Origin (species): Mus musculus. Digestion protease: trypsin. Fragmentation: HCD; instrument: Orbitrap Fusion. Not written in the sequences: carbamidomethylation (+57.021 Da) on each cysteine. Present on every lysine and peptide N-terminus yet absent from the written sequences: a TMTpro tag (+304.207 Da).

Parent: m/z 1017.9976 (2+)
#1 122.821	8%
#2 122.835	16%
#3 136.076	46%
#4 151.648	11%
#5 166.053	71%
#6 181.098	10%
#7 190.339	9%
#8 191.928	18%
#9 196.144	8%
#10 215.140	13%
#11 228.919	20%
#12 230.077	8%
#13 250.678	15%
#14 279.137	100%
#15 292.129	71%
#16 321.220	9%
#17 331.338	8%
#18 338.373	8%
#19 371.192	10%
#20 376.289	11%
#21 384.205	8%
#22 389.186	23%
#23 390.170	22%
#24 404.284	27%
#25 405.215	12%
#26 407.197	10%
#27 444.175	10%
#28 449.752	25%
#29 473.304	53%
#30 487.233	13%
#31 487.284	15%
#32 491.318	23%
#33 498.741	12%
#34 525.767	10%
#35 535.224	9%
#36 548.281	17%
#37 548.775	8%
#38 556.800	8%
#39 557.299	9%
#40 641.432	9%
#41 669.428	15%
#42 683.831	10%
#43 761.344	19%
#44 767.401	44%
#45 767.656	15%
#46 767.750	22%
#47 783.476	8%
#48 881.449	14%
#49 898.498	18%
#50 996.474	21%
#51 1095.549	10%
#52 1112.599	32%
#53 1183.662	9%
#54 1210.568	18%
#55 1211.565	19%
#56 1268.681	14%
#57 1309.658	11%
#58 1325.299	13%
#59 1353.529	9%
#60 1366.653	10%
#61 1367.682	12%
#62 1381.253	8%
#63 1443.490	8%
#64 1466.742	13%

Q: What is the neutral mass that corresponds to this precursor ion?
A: With 1.00728 as the proton mass, (m/z − 1.00728) × 2 = 2033.981 Da.

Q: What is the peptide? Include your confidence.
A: {"VS(ph)PVNDVDVGVYQLM(ox)": 0.99}

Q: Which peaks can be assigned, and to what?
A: y1 = 166.05, y2 = 279.14, y3 = 407.20, b1 = 404.28, b4 = 767.40, b5 = 881.45, b6 = 996.47, b7 = 1095.55, b8 = 1210.57, b10 = 1366.65, y2-CH4SO = 215.14, y3-H2O = 389.19, y3-NH3 = 390.17, b2-H3PO4 = 473.30, b4-H3PO4 = 669.43, b5-H3PO4 = 783.48, b6-H3PO4 = 898.50, b8-H3PO4 = 1112.60, b10-H3PO4 = 1268.68, a1 = 376.29, internal ND = 230.08, internal YQ = 292.13, internal VDVG = 371.19, internal YQL = 405.22, internal NDVD = 444.18, immonium Y = 136.08, b8 13C = 1211.57

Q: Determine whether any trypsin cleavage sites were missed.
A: None were missed.